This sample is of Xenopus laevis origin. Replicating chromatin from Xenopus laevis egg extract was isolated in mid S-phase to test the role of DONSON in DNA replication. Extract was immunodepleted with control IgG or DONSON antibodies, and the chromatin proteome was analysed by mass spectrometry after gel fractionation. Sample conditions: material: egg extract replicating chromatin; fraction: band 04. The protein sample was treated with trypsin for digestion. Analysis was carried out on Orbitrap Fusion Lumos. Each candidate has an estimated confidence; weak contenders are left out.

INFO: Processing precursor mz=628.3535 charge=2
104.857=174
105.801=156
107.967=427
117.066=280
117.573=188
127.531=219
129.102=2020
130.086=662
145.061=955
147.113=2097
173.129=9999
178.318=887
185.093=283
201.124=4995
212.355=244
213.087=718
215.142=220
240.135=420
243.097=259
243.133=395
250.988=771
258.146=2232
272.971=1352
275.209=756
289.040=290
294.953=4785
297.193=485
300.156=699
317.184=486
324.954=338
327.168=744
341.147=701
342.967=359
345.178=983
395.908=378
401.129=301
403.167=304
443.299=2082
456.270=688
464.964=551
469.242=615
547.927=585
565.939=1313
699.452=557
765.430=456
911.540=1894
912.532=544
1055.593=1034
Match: SLGSPDQKPAKK
Posterior probability: 99%
Calculated monoisotopic mass: 1254.6932 Da | Error: -0.6 ppm | Share of listed intensity explained: 69% | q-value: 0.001 | Observed mass: 1254.692 Da | Residues the ladder does not order: S1-L2, P5-D6, Q7-K8, P9-A10
Explained peaks:
117.066 → int. GS-CO
129.102 → y1-H2O
130.086 → y1-NH3
145.061 → int. GS
147.113 → y1
173.129 → a2
185.093 → int. SP
201.124 → b2
213.087 → int. PD
240.135 → b3-H2O
258.146 → b3
275.209 → y2
297.193 → int. KPA
317.184 → a4
327.168 → b4-H2O
341.147 → int. PDQ
345.178 → b4
443.299 → y4
456.270 → y8²⁺
469.242 → int. PDQK
699.452 → y6
911.540 → y8
1055.593 → y10